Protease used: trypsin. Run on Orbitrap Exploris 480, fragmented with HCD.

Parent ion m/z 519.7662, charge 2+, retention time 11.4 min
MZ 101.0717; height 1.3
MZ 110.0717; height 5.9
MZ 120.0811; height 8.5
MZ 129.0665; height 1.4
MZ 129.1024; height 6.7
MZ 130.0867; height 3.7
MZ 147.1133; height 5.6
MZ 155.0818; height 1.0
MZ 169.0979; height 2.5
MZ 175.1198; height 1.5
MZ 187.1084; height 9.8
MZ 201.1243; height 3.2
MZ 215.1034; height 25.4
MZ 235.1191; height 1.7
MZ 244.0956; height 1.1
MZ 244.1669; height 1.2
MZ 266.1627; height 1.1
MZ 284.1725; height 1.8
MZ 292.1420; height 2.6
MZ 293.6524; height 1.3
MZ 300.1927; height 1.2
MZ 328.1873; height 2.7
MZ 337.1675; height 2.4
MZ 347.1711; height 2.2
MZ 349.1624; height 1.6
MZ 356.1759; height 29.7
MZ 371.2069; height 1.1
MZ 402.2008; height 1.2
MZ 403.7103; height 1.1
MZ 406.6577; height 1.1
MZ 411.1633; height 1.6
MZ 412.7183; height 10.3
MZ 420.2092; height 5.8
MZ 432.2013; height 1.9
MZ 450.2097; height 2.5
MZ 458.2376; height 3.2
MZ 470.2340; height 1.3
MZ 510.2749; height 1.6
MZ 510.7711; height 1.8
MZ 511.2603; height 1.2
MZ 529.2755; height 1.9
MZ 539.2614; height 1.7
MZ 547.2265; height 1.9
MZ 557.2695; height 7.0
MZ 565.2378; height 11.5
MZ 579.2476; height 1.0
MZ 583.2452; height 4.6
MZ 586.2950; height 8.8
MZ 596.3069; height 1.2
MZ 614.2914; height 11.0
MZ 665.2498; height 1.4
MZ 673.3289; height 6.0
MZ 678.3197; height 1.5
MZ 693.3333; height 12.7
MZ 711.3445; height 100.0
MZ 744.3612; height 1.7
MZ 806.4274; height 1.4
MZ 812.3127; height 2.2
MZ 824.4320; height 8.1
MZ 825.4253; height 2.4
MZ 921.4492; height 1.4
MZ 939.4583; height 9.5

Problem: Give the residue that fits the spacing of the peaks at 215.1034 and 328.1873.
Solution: The spacing comes out at 113.0839. That corresponds to leucine or isoleucine (L/I), residue mass 113.0841.

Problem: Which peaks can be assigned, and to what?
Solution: imm. H 110.0717, y1-H2O 129.1024, y1-NH3 130.0867, y1 147.1133, int PG 155.0818, a2 187.1084, b2 215.1034, int PGH 292.1420, a3 300.1927, b3 328.1873, y7-H2O(2+) 347.1711, int PGHG 349.1624, y7(2+) 356.1759, y4-H2O 402.2008, y8-H2O(2+) 403.7103, int HGTD 411.1633, y8(2+) 412.7183, y4 420.2092, int PGHGT 450.2097, y9(2+) 470.2340, y5-H2O 539.2614, y5 557.2695, int PGHGTD 565.2378, y6 614.2914, y7-H2O 693.3333, y7 711.3445, y8 824.4320, y9-H2O 921.4492, y9 939.4583

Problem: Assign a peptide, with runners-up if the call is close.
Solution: VDIPGHGTDK
Conf.: 99%

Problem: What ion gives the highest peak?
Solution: The annotation at m/z 711.3445 is y7, which stands for the last 7 residues (PGHGTDK), charge 1+.

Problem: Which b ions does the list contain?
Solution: b2 and b3.

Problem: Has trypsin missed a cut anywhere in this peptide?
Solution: None.

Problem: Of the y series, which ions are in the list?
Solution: y1, y4, y5, y6, y7, y8 and y9.